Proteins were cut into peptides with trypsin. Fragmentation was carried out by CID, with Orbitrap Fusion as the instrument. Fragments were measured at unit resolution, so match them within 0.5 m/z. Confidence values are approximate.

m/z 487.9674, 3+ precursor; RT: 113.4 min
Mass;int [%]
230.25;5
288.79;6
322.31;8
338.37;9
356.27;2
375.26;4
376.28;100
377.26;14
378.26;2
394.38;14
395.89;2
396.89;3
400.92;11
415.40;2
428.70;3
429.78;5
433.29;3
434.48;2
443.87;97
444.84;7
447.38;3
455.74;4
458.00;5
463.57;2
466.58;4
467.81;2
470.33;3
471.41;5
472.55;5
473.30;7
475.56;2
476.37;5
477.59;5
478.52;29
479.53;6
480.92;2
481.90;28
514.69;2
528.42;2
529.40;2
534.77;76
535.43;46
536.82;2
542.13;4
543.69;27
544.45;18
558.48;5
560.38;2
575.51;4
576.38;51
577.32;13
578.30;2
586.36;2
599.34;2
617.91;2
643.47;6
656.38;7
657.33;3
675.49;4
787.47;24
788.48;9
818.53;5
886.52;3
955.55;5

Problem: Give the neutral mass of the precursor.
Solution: Subtract 1.00728 from the m/z and multiply the result by 3: 1460.880 Da.

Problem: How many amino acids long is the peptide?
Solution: 10 residues.

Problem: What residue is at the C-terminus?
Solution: Lysine (K)

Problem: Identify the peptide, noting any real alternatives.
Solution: [TMT6plex]-QLAGGMVSLK[TMT6plex] (prob. 99%)

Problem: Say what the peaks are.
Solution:
y4 2+ 338.37
y1 376.28
y1 M+1 377.26
b6 2+ 394.38
b7 2+ 443.87
b8-H2O 2+ 478.52
precursor-H2O 3+ 481.90
b9-H2O 2+ 534.77
b9 2+ or y9-H2O 2+ 543.69
y3 576.38
y3 M+1 577.32
b4 599.34
b5 656.38
b5 M+1 657.33
y4 675.49
b6 787.47
b6 M+1 788.48
b7 886.52

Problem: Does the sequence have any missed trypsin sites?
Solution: Missed cleavages: none.

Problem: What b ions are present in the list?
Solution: b4, b5, b6 and b7.

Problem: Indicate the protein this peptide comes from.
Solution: Microtubule-actin cross-linking factor 1, isoforms 1/2/3/4/5 (MACF1, Q9UPN3), residues 1737 to 1746.

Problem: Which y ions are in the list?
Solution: y1, y3 and y4.